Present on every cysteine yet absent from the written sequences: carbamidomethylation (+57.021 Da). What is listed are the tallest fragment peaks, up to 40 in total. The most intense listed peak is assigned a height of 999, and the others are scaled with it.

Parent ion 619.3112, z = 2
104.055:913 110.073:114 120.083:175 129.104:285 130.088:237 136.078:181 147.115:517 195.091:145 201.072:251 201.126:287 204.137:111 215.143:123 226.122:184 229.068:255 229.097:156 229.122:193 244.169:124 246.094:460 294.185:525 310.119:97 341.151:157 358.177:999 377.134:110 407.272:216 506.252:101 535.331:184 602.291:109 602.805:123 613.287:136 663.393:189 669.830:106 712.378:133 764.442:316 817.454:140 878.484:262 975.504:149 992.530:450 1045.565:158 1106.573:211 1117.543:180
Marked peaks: 104.055 [immonium M], 120.083 [immonium F], 129.104 [y1-18], 130.088 [y1-17], 147.115 [y1], 229.068 [b2-17], 229.097 [int. NN], 246.094 [b2], 294.185 [y2], 358.177 [int. TQQ], 407.272 [y3], 535.331 [y4], 663.393 [y5], 764.442 [y6], 878.484 [y7], 975.504 [y8-17], 992.530 [y8], 1106.573 [y9]
Sequence: MNNNTQQLFK
Confidence: 0.99
PTMs: none; Formula: C52H84N16O17S; Error: +12.7 ppm; Cleavages seen: 9 of 9

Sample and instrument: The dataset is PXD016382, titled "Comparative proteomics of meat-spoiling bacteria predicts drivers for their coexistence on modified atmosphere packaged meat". Protein digestion was performed with trypsin. Run on Q Exactive HF-X, fragmented with HCD.